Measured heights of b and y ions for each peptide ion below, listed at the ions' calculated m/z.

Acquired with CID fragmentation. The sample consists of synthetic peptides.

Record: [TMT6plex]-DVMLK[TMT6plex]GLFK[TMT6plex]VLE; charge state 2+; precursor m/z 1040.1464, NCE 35
345.197 7 b1
444.266 6 b2
551.838 1 b6++
575.306 9 b3
681.915 2 b8++
688.390 14 b4
696.455 4 y8++
717.471 10 y4
752.997 8 y9++
818.517 9 y10++
860.544 90 b9++
864.539 11 y5
868.051 49 y11++
910.078 100 b10++
966.620 75 b11++
977.623 4 y6
1045.648 6 b5
1102.669 6 b6
1215.754 9 b7
1362.822 9 b8
1391.903 9 y8
1504.987 4 y9
1636.027 4 y10
1735.096 3 y11

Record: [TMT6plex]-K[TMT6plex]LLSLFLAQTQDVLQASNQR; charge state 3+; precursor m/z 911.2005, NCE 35
303.178 3 y2
350.760 2 b2++
407.302 5 b3++
417.220 12 y3
450.818 12 b4++
504.252 31 y4
507.360 21 b5++
575.290 45 y5
580.894 68 b6++
587.428 3 b1
630.321 1 y11++
637.436 87 b7++
672.955 84 b8++
694.350 1 y12++
700.512 2 b2
703.348 49 y6
729.868 1 y13++
736.984 92 b9++
787.508 47 b10++
813.596 5 b3
816.432 52 y7
851.537 36 b11++
859.945 1 y15++
900.628 5 b4
915.501 8 y8
916.487 5 y16++
958.585 100 b13++
960.003 15 y17++
1013.712 12 b5
1015.127 92 b14++
1016.545 23 y18++
1030.528 35 y9
1079.156 83 b15++
1114.675 71 b16++
1158.586 76 y10
1160.781 18 b6
1215.212 23 b18++
1259.634 31 y11
1273.865 18 b7
1279.241 11 b19++
1344.902 20 b8
1387.692 12 y12
1458.729 12 y13
1472.960 7 b9
1571.814 3 y14
1574.008 2 b10
1718.882 1 y15

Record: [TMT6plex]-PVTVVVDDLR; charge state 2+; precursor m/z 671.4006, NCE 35
288.203 73 y2
403.230 10 y3
426.291 6 b2
527.339 6 b3
617.325 3 y5
626.407 11 b4
716.394 4 y6
725.476 13 b5
815.462 3 y7
824.544 7 b6
916.510 6 y8
939.571 22 b7
1015.578 2 y9
1054.598 100 b8
1167.682 5 b9

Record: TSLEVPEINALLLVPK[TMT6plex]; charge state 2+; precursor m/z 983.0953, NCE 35
376.276 12 y1
473.328 100 y2
530.282 7 b5
572.397 26 y3
685.481 13 y4
718.458 8 y11++
756.377 2 b7
767.992 1 y12++
798.565 12 y5
869.461 3 b8
911.649 5 y6
932.571 2 y15++
1054.542 3 b10
1096.729 9 y8
1167.626 5 b11
1209.813 2 y9
1280.710 8 b12
1338.856 1 y10
1393.794 16 b13
1435.909 34 y11
1492.862 41 b14
1589.915 1 b15

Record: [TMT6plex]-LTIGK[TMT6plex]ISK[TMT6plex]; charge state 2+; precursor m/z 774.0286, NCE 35
343.254 20 b1
376.276 100 y1
444.302 25 b2
463.308 23 y2
467.328 2 y4++
486.336 8 b5++
495.839 6 y5++
542.878 12 b6++
552.381 15 y6++
557.386 25 b3
576.392 19 y3
586.394 25 b7++
602.905 32 y7++
614.407 13 b4
933.650 4 y4
971.665 14 b5
990.671 44 y5
1084.749 17 b6
1103.755 25 y6
1171.781 23 b7
1204.803 33 y7

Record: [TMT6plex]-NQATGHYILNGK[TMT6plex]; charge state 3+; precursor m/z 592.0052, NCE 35
376.276 7 y1
419.722 53 b6++
433.297 36 y2
468.789 2 y6++
501.254 100 b7++
543.309 14 b3
547.340 77 y3
557.796 62 b8++
565.830 2 y8++
614.338 57 b9++
616.353 4 y9++
644.357 11 b4
660.424 73 y4
671.359 43 b10++
699.870 6 b11++
701.378 17 b5
773.508 32 y5
838.437 14 b6
936.572 7 y6

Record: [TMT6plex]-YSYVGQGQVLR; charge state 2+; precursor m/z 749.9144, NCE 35
288.203 5 y2
387.271 7 y3
393.234 39 b1
480.266 35 b2
515.330 8 y4
572.352 27 y5
643.329 69 b3
700.410 50 y6
742.397 43 b4
757.432 57 y7
799.419 19 b5
856.500 56 y8
927.477 40 b6
984.499 10 b7
1019.563 50 y9
1106.595 100 y10
1112.557 35 b8
1211.626 24 b9
1324.710 35 b10

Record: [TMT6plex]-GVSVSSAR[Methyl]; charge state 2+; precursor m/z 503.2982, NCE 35
189.135 93 y1
260.172 17 y2
287.192 35 b1
310.672 4 y6++
347.204 9 y3
360.206 8 y7++
386.260 49 b2
434.236 21 y4
473.292 67 b3
533.304 22 y5
572.361 38 b4
620.336 58 y6
659.393 38 b5
719.405 21 y7
746.425 48 b6
817.462 100 b7

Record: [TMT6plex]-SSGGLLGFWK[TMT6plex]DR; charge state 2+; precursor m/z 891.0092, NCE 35
317.202 4 b1
404.234 4 b2
461.256 3 b3
518.277 10 b4
519.290 3 y6++
575.832 2 y7++
631.361 21 b5
632.374 7 y8++
647.404 4 y3
660.885 2 y9++
689.396 4 y10++
732.912 5 y11++
744.445 16 b6
746.440 7 b10++
801.467 9 b7
803.953 100 b11++
833.483 9 y4
948.535 8 b8
980.552 3 y5
1037.573 25 y6
1134.615 4 b9
1150.657 11 y7
1263.741 2 y8
1320.763 3 y9
1377.784 5 y10
1464.816 7 y11
1491.872 2 b10
1606.899 34 b11

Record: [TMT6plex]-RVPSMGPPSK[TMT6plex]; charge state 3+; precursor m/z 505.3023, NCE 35
188.642 1 y1++
193.639 3 b1++
243.174 3 b2++
280.684 14 y3++
329.210 48 y4++
335.216 11 b4++
357.721 5 y5++
376.276 23 y1
386.271 21 b1
400.736 9 b5++
423.241 1 y6++
429.247 44 b6++
463.308 29 y2
466.757 1 y7++
477.773 36 b7++
485.340 5 b2
515.284 2 y8++
526.300 7 b8++
560.361 100 y3
564.818 3 y9++
569.816 5 b9++
657.413 27 y4
669.424 10 b4
714.435 17 y5
800.465 7 b5
845.475 4 y6
857.486 21 b6
1029.560 2 y8

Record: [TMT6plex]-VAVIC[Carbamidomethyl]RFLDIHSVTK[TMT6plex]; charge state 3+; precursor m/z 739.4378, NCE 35
329.239 4 b1
376.276 11 y1
400.276 6 b2
457.287 8 y6++
464.784 5 b6++
477.323 9 y2
499.344 3 b3
514.801 1 y7++
538.318 2 b7++
571.343 1 y8++
576.392 8 y3
594.860 4 b8++
612.428 4 b4
644.877 5 y9++
652.373 100 b9++
663.424 23 y4
708.915 23 b10++
722.927 12 y10++
772.459 2 b5
777.445 10 b11++
800.483 10 y5
802.943 3 y11++
820.961 5 b12++
859.485 2 y12++
870.495 4 b13++
909.019 3 y13++
913.567 27 y6
921.019 4 b14++
928.560 2 b6
944.537 15 y14++
1028.594 8 y7
1075.628 2 b7
1188.712 2 b8
1288.746 1 y9
1303.739 11 b9
1416.823 3 b10

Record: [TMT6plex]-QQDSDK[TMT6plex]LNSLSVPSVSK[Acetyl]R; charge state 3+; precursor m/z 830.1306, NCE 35
345.224 5 y2
358.229 10 b1
432.257 5 y3
486.287 9 b2
507.801 1 y9++
531.325 3 y4
551.317 2 y10++
580.819 18 b6++
601.314 63 b3
618.357 7 y5
637.361 28 b7++
664.880 5 y12++
688.346 10 b4
694.383 82 b8++
715.410 100 y6
737.899 35 b9++
794.441 23 b10++
803.373 74 b5
814.478 16 y7
837.957 33 b11++
843.509 77 y13++
887.491 49 b12++
901.023 4 y14++
901.510 33 y8
936.017 9 b13++
944.539 77 y15++
979.533 6 b14++
1002.052 10 y16++
1014.594 15 y9
1029.068 4 b15++
1066.081 16 y17++
1072.584 9 b16++
1101.626 41 y10
1157.636 32 b17++
1160.631 5 b6
1215.669 10 y11
1273.715 2 b7
1328.753 3 y12
1387.758 1 b8